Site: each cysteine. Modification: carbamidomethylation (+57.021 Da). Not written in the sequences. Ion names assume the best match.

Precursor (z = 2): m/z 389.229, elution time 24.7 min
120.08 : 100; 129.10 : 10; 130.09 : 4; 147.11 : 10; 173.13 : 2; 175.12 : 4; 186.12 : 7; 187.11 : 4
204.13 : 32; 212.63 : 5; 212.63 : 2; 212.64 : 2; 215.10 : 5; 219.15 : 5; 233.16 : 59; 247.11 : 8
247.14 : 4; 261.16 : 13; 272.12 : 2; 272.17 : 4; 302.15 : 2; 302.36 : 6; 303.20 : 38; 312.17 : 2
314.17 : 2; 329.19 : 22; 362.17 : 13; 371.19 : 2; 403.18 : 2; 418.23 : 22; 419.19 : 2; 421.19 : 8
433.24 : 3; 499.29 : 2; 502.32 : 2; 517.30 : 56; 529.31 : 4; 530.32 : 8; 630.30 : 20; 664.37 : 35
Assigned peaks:
120.08	F immonium
129.10	y1-H2O
130.09	y1-NH3
147.11	y1
186.12	y2-H2O
187.11	y2-NH3
204.13	y2
215.10	int(VD)
219.15	int(FV-CO)
233.16	a2
247.14	int(FV)
261.16	b2
272.12	int(DVG)
303.20	y3
314.17	int(VDV)
362.17	int(FVD)
371.19	int(VDVG)
418.23	y4
499.29	y5-H2O
517.30	y5
664.37	y6
Peptide: LFVDVGK
How sure: near certain
Modified residues: none; Elemental formula: C37H60N8O10; Explained intensity: 80%; Backbone bonds with an ion: 6 of 6; Measured neutral mass: 776.443 Da

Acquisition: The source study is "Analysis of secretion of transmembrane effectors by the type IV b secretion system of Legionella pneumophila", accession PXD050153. The biological material was derived from Legionella pneumophila. Proteolytic enzyme: trypsin. How were the spectra acquired? On Q Exactive, using HCD.